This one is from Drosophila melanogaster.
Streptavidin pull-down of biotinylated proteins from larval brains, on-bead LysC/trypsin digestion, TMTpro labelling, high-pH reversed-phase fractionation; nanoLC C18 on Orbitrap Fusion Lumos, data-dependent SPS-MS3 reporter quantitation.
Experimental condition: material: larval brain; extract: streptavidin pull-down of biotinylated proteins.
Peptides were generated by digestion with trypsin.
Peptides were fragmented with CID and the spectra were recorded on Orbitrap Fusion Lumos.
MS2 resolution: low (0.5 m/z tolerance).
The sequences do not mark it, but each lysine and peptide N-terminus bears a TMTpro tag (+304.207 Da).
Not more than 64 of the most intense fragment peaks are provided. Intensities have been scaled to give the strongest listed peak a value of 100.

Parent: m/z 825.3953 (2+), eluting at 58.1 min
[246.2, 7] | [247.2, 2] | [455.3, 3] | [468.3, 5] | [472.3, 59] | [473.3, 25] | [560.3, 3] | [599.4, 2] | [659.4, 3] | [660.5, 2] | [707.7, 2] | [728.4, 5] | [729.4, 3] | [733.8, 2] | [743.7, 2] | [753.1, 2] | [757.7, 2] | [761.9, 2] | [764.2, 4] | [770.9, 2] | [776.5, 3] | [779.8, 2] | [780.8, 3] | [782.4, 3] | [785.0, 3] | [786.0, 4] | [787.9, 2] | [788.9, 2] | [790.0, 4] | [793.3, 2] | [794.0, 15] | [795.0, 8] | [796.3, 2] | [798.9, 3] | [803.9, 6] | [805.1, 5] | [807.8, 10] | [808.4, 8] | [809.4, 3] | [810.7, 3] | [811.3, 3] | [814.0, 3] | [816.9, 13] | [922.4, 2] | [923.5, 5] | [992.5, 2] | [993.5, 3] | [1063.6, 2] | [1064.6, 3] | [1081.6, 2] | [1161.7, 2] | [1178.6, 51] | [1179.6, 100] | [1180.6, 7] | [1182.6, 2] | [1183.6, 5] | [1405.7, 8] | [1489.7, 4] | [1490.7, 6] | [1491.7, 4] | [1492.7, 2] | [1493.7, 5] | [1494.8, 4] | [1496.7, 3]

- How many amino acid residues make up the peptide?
  11 residues.

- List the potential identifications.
  YMETYADPEAR
Posterior probability: 0.99

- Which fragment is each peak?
  246.2 [y2], 455.3 [y4-NH3], 468.3 [b1], 472.3 [y4], 473.3 [y4 13C], 599.4 [b2], 728.4 [b3], 811.3 [b4-H2O], 922.4 [y8], 992.5 [b5], 1178.6 [b7]